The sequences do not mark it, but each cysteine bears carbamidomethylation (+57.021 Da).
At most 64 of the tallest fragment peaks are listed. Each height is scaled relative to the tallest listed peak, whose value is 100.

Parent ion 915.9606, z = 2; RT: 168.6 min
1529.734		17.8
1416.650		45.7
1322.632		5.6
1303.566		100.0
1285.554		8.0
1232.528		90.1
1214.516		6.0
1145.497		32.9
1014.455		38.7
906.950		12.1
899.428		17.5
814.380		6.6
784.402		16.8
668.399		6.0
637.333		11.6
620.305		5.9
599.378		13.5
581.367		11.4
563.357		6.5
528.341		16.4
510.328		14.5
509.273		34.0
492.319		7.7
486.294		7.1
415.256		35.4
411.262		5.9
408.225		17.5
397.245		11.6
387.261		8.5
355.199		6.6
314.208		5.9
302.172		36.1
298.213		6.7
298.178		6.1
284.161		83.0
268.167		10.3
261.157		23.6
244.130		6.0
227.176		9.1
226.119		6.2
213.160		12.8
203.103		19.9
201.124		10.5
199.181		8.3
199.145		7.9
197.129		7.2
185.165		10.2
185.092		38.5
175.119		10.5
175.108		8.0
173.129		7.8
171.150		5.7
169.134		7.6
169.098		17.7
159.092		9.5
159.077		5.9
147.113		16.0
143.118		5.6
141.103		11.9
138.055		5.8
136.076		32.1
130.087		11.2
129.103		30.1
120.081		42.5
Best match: TTVLLASMDDFQTFNK (firm)
Formula: C81H127N19O27S
Calculated monoisotopic mass: 1829.8870 Da
Error: +10.8 ppm
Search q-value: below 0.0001
Protein match: Uncharacterized protein (101738412, A0A8R1WKD7)
Position in protein: 103-118
Taxon: Bombyx mori
Peak annotations: 120.081 (imm(F)), 129.103 (y1-H2O), 130.087 (y1-NH3), 147.113 (y1), 159.077 (internal AS), 173.129 (internal TV-CO), 175.108 (a2), 185.092 (b2-H2O), 185.165 (internal VL-CO), 199.181 (internal LL-CO), 201.124 (internal TV), 203.103 (b2), 213.160 (internal VL), 227.176 (internal LL), 244.130 (y2-NH3), 261.157 (y2), 284.161 (b3-H2O), 298.213 (internal LLA), 302.172 (b3), 314.208 (internal TVL), 387.261 (a4), 397.245 (b4-H2O), 408.225 (y3), 415.256 (b4), 509.273 (y4), 510.328 (b5-H2O), 528.341 (b5), 581.367 (b6-H2O), 599.378 (b6), 620.305 (y5-NH3), 637.333 (y5), 668.399 (b7-H2O), 784.402 (y6), 899.428 (y7), 906.950 (prec-H2O 2+), 1014.455 (y8), 1145.497 (y9), 1214.516 (y10-H2O), 1232.528 (y10), 1285.554 (y11-H2O), 1303.566 (y11), 1322.632 (b12), 1416.650 (y12), 1529.734 (y13)

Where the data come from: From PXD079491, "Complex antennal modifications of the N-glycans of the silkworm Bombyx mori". Organism: Bombyx mori. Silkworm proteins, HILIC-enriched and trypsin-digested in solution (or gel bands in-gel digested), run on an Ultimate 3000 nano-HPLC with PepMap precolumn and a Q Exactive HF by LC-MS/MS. Sample details: extract: HILIC glycopeptide enrichment, trypsin in-solution digest. The proteins had been digested by trypsin. Data were collected with HCD fragmentation on Q Exactive HF.